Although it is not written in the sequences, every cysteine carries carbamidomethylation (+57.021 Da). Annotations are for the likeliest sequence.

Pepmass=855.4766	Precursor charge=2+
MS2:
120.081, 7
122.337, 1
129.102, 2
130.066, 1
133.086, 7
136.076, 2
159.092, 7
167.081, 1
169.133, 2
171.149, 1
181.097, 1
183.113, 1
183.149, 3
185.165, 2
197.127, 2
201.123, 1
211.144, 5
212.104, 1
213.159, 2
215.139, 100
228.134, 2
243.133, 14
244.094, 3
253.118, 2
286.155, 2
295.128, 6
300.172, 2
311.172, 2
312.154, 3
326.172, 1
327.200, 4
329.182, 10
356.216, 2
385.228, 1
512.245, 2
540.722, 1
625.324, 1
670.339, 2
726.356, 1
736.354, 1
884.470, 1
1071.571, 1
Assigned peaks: {"y2+ +PV": 215.139, "y3+ +N": 329.182, "b2+ +LE": 243.133, "b3+ +I": 356.216, "b6+ +ANE": 670.339, "b8+ +TL": 884.470, "y2-H2O+": 197.127, "y3-H2O+": 311.172, "y3-NH3+": 312.154, "internal VL-CO": 185.165, "internal NP": 212.104, "internal VL": 213.159, "internal LN": 228.134, "internal NE": 244.094, "internal WV": 286.155, "internal LW": 300.172, "internal VLN": 327.200, "imm(W)": 159.092}
Assignment: LEIANETLWVVLNPV (confidence 0.90)
Modified residues: none
Elemental formula: C80H128N18O23
Calculated mass: 1708.9400 Da
Bonds covered: 6 of 14
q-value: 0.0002

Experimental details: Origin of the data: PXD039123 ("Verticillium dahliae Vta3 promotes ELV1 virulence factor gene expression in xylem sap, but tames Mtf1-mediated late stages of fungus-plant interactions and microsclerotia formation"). The sample analysed here came from Verticillium dahliae JR2. Sample details: strain: JR2; material: mycelium; medium: potato dextrose medium; time: 5 days growth; extract: GFP-Trap pull-down eluate. Digest: trypsin. Mass spectrometer used: Q Exactive HF. Fragments with a clear isotope pattern were recalculated as singly charged ions.